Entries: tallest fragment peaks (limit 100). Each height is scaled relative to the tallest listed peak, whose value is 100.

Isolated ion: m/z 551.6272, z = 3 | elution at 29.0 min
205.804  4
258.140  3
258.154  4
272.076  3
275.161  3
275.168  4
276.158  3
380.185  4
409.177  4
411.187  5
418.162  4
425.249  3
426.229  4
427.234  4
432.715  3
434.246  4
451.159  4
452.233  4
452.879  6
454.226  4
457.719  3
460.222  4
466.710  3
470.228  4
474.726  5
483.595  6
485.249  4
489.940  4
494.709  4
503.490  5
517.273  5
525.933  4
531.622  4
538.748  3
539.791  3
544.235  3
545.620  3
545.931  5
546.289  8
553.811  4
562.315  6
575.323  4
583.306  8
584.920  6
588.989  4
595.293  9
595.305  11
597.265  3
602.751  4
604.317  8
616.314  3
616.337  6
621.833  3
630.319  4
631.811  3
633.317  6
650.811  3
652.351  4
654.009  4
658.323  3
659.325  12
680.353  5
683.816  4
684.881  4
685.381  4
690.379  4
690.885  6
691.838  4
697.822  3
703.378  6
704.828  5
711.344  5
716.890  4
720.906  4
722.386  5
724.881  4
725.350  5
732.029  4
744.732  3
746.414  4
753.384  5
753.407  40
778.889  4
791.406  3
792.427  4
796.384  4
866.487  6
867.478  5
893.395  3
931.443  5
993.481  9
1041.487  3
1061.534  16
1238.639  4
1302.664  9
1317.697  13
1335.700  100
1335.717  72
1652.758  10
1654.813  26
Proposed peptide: FGLPDEKIHNNIQK [0.99]
Modifications: none; Molecular formula: C74H117N21O22; Matched intensity: 28%; Bonds covered: 8 of 13; Source protein: Beta-ketoacyl-[acyl-carrier-protein] synthase III (fabH, A0A3M7L9Y4); Position in protein: 281-294; Measured neutral mass: 1651.860 Da; Order not shown by the fragments: F1-L3, E6-K7, Q13-K14
Fragment assignments: y2 at 275.168, p-18^3 at 545.620, y9-17^2 at 553.811, y9^2 at 562.315, int. PDEKI at 583.306, y5 at 616.337, b11^2 at 633.317, y6 at 753.407, y7 at 866.487, y10 at 1238.639, y11-18 at 1317.697, y11 at 1335.700

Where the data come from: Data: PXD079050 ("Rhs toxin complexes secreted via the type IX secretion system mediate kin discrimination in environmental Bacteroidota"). The specimen is from Chryseobacterium nematophagum. Conditions of this sample: material: culture supernatant (secreted proteins); genotype: wild type; time: overnight culture; extract: TCA precipitation. Proteolysis: trypsin. The experiment used timsTOF HT as its mass spectrometer.